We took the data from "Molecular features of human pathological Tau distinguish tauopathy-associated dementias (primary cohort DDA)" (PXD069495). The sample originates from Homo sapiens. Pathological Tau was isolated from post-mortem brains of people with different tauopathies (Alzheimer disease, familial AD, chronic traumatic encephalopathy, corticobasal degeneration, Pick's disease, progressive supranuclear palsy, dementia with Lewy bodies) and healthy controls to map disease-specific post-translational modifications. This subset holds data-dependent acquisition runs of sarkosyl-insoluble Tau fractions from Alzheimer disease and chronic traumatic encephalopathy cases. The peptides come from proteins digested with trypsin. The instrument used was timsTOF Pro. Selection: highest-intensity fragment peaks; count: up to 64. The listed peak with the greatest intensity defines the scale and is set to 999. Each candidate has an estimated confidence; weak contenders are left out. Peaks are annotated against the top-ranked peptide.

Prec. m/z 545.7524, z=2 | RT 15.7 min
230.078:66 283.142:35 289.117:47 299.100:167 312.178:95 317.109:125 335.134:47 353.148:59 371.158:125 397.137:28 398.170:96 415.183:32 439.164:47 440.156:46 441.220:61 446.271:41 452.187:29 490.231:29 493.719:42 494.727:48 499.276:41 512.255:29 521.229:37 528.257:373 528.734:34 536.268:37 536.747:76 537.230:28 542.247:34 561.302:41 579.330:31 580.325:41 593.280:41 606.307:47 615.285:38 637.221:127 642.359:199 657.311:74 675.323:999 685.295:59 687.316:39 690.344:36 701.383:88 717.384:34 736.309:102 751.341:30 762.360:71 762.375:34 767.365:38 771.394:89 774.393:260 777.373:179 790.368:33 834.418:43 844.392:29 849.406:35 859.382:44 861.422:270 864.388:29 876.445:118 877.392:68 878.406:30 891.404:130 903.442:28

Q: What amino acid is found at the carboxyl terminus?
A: The residue is arginine (R).

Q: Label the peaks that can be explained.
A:
y5	675.323
y4	528.257
y7	861.422
y6	774.393
b3-H2O	299.100
b3	317.109
b4-H2O	398.170
y2	312.178
precursor-H2O++	536.747
y5-H2O	657.311
b2	230.078
y3	441.220
a3	289.117
y7-NH3	844.392
precursor-NH3++	537.230

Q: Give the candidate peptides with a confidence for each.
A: DNSVFSEHR (99%)

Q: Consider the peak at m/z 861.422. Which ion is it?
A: m/z 861.422, ion y7, the last 7 residues (SVFSEHR), charge 1+.

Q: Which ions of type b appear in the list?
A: b2 and b3.

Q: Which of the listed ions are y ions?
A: y2, y3, y4, y5, y6 and y7.